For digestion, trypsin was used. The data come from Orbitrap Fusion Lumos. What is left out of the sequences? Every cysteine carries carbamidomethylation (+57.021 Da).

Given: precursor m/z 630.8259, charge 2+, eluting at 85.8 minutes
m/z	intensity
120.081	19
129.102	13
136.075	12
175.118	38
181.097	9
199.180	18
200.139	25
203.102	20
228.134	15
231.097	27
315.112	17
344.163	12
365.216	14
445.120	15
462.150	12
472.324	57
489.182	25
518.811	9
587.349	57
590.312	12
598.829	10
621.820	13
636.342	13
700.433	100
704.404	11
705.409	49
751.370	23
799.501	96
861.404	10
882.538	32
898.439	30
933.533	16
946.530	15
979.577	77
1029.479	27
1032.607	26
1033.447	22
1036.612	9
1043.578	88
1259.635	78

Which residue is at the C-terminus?
Arginine (R).

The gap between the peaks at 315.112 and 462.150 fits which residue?
That is a gap of 147.038, so it matches methionine (M) with oxidation (residue mass 147.035).

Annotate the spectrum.
175.118 y1 +R, 472.324 y4 +ALI, 587.349 y5 +D, 700.433 y6 +L, 799.501 y7 +V, 946.530 y8 +M[Oxidation], 315.112 b3 +CGP, 462.150 b4 +M[Oxidation], 882.538 y8-CH4SO, 1036.612 y10-CH4SO, 598.829 precursor-CH4SO++, 621.820 precursor-H2O++, 344.163 int PM[Oxidation]V

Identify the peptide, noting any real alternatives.
1. CGPM[Oxidation]VLDALIR [99%]

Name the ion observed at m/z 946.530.
Peak m/z 946.530 -> y8: the last 8 residues (MVLDALIR), charge 1+.